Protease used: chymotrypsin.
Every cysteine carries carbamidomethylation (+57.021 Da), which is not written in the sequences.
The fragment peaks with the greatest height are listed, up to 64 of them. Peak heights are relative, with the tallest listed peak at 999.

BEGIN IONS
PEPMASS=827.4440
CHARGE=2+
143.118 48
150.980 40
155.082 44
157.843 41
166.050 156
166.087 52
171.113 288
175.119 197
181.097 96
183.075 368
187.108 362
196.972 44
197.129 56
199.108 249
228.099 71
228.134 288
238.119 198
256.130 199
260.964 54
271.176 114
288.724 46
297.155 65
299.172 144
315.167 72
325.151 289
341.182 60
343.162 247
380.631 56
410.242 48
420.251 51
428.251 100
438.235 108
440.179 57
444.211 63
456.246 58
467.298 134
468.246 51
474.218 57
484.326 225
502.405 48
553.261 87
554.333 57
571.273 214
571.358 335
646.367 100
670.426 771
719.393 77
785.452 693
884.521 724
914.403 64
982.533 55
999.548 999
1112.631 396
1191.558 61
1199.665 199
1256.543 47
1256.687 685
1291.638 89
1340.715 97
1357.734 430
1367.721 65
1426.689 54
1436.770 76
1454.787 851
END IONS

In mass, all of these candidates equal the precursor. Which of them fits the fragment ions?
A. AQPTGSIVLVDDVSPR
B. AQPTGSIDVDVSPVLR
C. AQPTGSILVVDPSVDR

Selected: B, AQPTGSIDVDVSPVLR.

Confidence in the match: 0.99
Peak labels: 171.113 is int PT-CO | 175.119 is y1 | 181.097 is int PT-H2O | 183.075 is b2-NH3 | 187.108 is int VS | 197.129 is int PV | 199.108 is int PT | 238.119 is int PTG-H2O | 256.130 is int PTG | 271.176 is y2-NH3 | 297.155 is b3 | 343.162 is int PTGS | 456.246 is int PTGSI | 467.298 is y4-NH3 | 484.326 is y4 | 554.333 is y5-NH3 | 571.273 is int PTGSID | 571.358 is y5 | 670.426 is y6 | 785.452 is y7 | 884.521 is y8 | 999.548 is y9 | 1112.631 is y10 | 1199.665 is y11 | 1256.687 is y12 | 1340.715 is y13-NH3 | 1357.734 is y13 | 1436.770 is y14-H2O | 1454.787 is y14